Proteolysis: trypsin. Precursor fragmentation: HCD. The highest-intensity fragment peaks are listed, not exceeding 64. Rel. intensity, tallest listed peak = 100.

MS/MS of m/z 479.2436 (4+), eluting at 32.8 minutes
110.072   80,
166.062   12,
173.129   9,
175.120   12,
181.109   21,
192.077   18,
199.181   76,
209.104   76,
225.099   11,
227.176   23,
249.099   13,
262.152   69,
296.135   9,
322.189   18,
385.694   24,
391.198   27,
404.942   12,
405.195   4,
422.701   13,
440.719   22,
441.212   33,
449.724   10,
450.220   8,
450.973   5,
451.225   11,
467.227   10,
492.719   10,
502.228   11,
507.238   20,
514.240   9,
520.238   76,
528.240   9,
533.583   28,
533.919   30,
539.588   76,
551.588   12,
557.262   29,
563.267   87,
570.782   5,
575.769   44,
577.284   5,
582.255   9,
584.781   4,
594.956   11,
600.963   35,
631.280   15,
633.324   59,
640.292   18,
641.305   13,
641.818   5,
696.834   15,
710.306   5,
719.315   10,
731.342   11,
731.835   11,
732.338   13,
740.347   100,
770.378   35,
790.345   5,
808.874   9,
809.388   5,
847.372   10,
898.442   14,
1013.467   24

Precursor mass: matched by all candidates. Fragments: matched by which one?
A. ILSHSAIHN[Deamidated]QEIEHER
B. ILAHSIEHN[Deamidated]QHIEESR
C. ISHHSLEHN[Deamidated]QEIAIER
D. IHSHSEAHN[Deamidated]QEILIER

B, that is, ILAHSIEHN[Deamidated]QHIEESR. Matching the b and y ions to the spectrum gives 7 for A, 20 for B, 2 for C and 2 for D.

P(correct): 0.95
Assigned peaks: 175.120 (y1 +R) | 262.152 (y2 +S) | 391.198 (y3 +E) | 520.238 (y4 +E) | 633.324 (y5 +I) | 770.378 (y6 +H) | 385.694 (y6^2) | 898.442 (y7 +Q) | 449.724 (y7^2) | 1013.467 (y8 +N[Deamidated]) | 507.238 (y8^2) | 575.769 (y9^2 +H) | 640.292 (y10^2 +E) | 696.834 (y11^2 +I) | 740.347 (y12^2 +S) | 808.874 (y13^2 +H) | 539.588 (y13^3) | 404.942 (y13^4) | 563.267 (y14^3 +A) | 422.701 (y14^4) | 600.963 (y15^3 +L) | 450.973 (y15^4) | 227.176 (b2 +IL) | 502.228 (y4-H2O) | 440.719 (y7-H2O^2) | 441.212 (y7-NH3^2) | 631.280 (y10-H2O^2) | 731.342 (y12-H2O^2) | 731.835 (y12-NH3^2) | 199.181 (a2) | 181.109 (int AH-CO) | 209.104 (int AH) | 225.099 (int HS) | 296.135 (int AHS) | 322.189 (int LAH) | 467.227 (int HSIE) | 110.072 (H immonium) | 405.195 (y13^4 isotope) | 732.338 (y12-NH3^2 isotope)